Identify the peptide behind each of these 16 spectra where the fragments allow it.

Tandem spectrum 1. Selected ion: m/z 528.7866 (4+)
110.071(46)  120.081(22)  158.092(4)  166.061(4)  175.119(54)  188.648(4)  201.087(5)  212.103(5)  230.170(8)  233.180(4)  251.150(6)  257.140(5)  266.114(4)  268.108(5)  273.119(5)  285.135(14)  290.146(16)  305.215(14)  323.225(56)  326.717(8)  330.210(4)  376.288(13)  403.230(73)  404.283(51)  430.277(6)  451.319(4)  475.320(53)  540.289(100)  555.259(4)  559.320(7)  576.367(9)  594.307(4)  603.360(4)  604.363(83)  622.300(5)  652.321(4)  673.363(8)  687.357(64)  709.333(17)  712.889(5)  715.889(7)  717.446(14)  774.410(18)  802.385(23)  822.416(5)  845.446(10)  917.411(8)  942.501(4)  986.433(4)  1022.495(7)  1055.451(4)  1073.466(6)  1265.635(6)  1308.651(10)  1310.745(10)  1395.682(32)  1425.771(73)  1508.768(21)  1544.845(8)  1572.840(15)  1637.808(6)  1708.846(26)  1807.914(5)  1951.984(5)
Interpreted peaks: -
Top candidate: unidentified

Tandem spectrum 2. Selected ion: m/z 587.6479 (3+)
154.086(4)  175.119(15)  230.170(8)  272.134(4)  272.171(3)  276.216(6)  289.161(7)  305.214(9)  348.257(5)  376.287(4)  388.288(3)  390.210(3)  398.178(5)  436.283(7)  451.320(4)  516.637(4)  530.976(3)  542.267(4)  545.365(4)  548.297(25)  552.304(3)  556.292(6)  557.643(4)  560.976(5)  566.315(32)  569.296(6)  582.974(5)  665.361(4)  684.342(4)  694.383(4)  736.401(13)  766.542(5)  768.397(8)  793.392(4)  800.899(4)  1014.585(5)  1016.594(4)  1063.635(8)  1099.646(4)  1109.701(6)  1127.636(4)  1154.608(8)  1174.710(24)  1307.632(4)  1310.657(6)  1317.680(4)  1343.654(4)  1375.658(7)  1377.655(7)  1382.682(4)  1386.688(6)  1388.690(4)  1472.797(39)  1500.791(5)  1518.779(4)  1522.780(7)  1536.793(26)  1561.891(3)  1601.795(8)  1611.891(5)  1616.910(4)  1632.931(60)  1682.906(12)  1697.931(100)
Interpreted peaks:
m/z 175.119: y1 +R
m/z 289.161: y2 +N
m/z 390.210: y3 +T
m/z 1127.636: b4
m/z 272.134: y2-NH3
m/z 684.342: y6-CH4SO
m/z 1063.635: b4-CH4SO
m/z 1099.646: a4
m/z 566.315: p-CH4SO(3+)
m/z 305.214: cleaved tag
Top candidate: (+304.21)-M(+15.99)K(+304.21)ENPM(+15.99)TNR (toss-up, 50%)

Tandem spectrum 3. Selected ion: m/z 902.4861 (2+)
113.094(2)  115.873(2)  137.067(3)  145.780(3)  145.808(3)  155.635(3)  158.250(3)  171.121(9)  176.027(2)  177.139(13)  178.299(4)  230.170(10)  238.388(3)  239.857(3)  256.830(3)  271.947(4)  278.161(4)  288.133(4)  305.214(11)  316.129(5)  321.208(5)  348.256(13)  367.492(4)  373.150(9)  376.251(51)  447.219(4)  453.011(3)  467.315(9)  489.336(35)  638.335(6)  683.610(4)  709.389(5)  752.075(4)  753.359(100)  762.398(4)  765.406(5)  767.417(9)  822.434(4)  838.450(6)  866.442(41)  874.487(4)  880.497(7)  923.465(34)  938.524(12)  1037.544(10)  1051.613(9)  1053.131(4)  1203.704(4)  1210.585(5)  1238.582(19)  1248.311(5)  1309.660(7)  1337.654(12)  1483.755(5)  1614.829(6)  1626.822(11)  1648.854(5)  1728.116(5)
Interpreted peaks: -
Top candidate: unassigned

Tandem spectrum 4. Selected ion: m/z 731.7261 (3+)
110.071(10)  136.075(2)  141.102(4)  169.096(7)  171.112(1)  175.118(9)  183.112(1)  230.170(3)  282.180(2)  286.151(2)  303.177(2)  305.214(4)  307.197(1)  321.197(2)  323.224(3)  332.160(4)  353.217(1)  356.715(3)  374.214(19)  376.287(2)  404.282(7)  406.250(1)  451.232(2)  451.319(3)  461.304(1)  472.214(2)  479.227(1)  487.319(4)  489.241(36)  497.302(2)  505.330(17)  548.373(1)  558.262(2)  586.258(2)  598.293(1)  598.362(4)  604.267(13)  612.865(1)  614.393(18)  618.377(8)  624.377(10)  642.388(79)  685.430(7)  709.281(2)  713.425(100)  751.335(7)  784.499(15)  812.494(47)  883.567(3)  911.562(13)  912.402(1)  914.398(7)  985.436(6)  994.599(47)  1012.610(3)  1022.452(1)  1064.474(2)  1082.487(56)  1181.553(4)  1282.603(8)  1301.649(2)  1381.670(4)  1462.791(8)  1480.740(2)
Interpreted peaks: -
Top candidate: no confident match

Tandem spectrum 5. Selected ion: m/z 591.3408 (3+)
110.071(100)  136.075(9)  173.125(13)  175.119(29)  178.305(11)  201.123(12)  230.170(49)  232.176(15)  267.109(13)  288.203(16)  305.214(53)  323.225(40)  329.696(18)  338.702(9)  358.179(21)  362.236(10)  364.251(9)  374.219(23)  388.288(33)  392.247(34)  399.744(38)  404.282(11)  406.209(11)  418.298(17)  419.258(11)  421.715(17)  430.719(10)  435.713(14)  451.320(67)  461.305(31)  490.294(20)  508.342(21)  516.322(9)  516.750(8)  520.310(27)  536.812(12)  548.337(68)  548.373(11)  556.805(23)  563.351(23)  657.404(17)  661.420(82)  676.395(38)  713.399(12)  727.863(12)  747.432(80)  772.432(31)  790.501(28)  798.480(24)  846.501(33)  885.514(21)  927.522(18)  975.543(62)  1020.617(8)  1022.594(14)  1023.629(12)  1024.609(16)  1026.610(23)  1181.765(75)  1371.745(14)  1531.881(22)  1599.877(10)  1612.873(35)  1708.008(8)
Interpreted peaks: -
Top candidate: not identified

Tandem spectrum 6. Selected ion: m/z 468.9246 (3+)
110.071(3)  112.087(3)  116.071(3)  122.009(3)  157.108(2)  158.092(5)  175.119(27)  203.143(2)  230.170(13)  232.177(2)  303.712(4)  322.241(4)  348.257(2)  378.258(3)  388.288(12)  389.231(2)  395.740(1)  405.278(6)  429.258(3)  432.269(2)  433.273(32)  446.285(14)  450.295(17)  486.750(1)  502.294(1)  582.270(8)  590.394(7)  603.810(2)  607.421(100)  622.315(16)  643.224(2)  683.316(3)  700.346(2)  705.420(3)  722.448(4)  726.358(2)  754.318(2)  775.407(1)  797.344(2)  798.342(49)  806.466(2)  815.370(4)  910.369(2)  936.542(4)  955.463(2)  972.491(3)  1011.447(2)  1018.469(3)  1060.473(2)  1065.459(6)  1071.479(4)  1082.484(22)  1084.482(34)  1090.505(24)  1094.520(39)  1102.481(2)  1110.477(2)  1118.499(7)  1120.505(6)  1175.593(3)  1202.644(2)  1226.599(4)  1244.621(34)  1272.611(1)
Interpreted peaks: -
Top candidate: unassigned

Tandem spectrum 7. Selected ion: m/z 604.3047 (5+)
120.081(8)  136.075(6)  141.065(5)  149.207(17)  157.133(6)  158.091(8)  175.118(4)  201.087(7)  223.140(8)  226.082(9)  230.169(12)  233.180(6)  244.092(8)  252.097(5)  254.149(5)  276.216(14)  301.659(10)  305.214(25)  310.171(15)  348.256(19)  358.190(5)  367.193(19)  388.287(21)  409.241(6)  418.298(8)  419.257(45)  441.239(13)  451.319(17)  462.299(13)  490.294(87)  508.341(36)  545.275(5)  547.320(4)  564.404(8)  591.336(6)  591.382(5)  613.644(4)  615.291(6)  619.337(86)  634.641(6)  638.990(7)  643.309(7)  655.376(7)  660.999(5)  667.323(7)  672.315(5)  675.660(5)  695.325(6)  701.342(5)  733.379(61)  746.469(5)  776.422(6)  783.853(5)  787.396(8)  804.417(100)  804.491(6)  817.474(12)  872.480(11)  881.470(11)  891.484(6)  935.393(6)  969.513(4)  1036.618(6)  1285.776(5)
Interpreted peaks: -
Top candidate: none found

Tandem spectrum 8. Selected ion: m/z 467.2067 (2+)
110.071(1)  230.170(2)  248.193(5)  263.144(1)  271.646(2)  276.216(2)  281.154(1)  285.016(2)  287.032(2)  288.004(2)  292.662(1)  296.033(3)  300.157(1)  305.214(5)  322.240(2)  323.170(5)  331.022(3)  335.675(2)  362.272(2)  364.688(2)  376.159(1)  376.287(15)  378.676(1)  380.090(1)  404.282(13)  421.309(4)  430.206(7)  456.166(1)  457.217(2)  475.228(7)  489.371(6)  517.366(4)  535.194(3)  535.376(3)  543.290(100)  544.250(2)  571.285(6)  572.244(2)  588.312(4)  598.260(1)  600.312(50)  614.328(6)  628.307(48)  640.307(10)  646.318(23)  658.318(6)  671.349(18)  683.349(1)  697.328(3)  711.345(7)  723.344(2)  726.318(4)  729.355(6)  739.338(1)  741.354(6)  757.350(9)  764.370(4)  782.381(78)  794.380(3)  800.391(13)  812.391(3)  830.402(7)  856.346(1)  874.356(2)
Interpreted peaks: -
Top candidate: none found

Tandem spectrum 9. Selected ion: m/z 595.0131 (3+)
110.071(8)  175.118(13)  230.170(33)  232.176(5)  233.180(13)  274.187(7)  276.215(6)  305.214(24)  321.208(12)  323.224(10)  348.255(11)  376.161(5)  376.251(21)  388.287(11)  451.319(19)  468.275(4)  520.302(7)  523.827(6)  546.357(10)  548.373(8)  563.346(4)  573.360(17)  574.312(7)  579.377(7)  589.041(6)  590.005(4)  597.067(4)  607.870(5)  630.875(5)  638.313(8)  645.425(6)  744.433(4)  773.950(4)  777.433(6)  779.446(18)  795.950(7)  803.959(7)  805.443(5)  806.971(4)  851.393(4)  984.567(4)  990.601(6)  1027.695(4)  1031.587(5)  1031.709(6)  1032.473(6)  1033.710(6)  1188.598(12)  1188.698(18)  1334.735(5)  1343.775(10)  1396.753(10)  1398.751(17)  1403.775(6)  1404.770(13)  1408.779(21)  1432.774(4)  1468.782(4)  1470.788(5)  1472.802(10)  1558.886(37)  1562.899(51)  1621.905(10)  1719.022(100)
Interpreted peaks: -
Top candidate: unidentified

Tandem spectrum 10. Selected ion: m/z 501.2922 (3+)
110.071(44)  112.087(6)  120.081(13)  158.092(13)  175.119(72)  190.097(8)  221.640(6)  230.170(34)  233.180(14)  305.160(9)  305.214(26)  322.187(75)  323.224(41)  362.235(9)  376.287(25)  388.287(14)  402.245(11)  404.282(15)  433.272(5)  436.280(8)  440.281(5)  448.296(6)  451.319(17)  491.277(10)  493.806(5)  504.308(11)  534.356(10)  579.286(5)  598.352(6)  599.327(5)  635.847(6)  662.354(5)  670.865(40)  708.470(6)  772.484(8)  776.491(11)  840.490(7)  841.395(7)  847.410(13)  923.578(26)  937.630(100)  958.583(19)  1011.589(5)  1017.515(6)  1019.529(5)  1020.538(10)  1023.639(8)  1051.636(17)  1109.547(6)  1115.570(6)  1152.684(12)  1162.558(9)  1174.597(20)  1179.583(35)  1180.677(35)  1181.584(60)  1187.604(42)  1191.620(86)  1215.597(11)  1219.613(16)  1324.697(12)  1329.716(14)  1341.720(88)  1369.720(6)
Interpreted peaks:
m/z 175.119: y1 +R
m/z 322.187: y2 +F
m/z 579.286: y4 +QE
m/z 1011.589: y5 +K(+304.21)
m/z 362.235: b1 +(+304.21)-G
m/z 491.277: b2 +E
m/z 923.578: b3 +K(+304.21)
m/z 1051.636: b4 +Q
m/z 1180.677: b5 +E
m/z 158.092: y1-NH3
m/z 305.160: y2-NH3
m/z 1023.639: a4
m/z 1152.684: a5
m/z 112.087: imm. R-NH3
m/z 120.081: imm. F
m/z 305.214: cleaved tag
Top candidate: (+304.21)-GEK(+304.21)QEFR (very likely, 90%)

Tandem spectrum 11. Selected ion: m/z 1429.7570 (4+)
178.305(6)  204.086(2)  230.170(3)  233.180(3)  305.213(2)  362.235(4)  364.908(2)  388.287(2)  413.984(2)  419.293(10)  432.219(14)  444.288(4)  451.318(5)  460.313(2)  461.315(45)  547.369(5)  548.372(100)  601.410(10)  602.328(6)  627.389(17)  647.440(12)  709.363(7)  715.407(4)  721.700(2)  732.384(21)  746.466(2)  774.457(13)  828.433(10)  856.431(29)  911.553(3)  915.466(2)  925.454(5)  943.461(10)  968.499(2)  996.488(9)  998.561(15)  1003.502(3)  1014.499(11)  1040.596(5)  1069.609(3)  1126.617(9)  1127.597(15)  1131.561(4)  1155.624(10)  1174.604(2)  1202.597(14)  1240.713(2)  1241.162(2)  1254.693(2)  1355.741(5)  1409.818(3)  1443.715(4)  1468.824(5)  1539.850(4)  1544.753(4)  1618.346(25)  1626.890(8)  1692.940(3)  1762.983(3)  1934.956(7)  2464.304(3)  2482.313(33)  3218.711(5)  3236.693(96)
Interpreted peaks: -
Top candidate: unassigned

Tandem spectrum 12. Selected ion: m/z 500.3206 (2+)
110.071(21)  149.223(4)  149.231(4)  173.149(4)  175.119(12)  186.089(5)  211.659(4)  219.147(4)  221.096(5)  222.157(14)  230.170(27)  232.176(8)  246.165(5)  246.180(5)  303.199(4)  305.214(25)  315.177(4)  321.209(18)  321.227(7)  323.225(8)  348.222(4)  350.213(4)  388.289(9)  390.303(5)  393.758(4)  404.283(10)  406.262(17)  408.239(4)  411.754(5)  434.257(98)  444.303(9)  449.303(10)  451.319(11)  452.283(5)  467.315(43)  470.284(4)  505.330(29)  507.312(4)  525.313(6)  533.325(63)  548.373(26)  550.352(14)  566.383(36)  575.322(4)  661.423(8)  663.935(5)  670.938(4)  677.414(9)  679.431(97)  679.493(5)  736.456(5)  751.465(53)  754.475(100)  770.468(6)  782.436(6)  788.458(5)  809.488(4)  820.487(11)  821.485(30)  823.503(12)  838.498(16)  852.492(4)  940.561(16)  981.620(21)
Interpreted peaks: -
Top candidate: no confident match

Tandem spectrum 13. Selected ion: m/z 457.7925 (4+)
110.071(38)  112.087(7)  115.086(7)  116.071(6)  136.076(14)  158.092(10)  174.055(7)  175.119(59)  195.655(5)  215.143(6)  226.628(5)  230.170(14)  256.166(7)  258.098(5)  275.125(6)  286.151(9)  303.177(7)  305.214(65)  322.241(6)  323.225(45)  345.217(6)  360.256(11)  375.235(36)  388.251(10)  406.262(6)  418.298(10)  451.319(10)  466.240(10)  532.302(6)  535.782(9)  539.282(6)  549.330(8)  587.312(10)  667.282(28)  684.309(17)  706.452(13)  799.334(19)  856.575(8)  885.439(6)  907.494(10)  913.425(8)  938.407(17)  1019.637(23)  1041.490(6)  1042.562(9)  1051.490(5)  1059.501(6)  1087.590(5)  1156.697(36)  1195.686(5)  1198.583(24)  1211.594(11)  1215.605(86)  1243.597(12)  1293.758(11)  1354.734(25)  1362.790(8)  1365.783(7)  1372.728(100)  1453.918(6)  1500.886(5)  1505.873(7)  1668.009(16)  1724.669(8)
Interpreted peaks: -
Top candidate: no peptide assigned

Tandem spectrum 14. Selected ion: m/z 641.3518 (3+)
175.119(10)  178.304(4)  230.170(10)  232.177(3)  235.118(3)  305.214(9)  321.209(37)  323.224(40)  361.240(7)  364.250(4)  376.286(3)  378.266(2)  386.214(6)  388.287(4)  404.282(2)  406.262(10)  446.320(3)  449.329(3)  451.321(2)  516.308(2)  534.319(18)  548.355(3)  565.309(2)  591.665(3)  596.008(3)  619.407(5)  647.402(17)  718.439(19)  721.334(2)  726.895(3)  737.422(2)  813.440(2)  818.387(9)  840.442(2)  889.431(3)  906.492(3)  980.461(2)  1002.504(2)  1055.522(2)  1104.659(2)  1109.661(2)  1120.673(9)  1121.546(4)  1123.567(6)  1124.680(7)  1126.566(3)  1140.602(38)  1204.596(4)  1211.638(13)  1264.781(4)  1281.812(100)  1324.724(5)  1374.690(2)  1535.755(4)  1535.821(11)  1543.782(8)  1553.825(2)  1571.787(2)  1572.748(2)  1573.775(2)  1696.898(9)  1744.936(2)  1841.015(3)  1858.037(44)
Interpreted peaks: -
Top candidate: none found

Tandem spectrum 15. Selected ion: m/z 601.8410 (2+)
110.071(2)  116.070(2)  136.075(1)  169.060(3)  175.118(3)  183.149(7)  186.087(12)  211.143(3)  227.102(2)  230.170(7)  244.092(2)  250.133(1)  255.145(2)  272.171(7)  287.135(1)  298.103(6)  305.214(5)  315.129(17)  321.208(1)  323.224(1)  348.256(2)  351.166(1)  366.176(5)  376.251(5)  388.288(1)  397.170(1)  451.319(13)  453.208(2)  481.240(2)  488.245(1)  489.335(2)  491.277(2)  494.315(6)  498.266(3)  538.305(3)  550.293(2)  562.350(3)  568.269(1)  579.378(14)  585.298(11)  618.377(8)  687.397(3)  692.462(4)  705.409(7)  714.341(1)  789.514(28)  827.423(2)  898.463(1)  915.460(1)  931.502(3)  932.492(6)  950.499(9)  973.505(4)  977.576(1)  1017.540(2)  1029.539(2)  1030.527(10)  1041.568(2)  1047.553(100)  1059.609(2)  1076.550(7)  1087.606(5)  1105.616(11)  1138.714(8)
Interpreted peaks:
m/z 175.118: y1 +R
m/z 272.171: y2 +P
m/z 585.298: y5 +EPS
m/z 714.341: y6 +E
m/z 489.335: b2 +(+304.21)-IA
m/z 618.377: b3 +E
m/z 931.502: b6 +EPS
m/z 255.145: y2-NH3
m/z 568.269: y5-NH3
m/z 305.214: cleaved tag
Top candidate: (+304.21)-IAEEPSPR (toss-up, 40%)

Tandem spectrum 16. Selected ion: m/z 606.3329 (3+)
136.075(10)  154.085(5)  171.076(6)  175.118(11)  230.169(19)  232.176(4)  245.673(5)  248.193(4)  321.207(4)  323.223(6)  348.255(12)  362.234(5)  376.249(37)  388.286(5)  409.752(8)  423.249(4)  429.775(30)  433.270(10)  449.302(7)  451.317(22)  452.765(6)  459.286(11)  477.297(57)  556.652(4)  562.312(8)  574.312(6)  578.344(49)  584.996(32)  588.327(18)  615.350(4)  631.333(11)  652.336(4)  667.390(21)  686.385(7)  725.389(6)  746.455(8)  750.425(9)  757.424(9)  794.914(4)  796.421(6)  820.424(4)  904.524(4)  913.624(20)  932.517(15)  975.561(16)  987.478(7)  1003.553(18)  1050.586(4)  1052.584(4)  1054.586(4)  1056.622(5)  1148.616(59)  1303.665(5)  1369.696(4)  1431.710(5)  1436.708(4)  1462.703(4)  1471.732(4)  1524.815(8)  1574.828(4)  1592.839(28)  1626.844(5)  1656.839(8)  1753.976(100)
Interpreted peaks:
m/z 451.317: y1 +K(+304.21)
m/z 667.390: y3 +SE
m/z 362.234: b1 +(+304.21)-G
m/z 423.249: b7(2+)
m/z 932.517: b8 +S
m/z 1003.553: b9 +A
m/z 750.425: y4-CH4SO
m/z 796.421: y4-H2O
m/z 615.350: b4-NH3
m/z 686.385: b5-NH3
m/z 757.424: b6-NH3
m/z 904.524: a8
m/z 975.561: a9
m/z 584.996: p-CH4SO(3+)
Top candidate: (+304.21)-GRGGAAASAM(+15.99)SEK(+304.21) (likely, 80%)

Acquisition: The biological source of the sample is Mus musculus. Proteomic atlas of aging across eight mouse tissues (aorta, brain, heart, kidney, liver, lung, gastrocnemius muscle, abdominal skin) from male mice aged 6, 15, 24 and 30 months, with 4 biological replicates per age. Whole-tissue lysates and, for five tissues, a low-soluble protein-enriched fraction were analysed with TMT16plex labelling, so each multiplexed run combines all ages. Proteins were cut into peptides with trypsin. Note that the instrument was Orbitrap Fusion Lumos.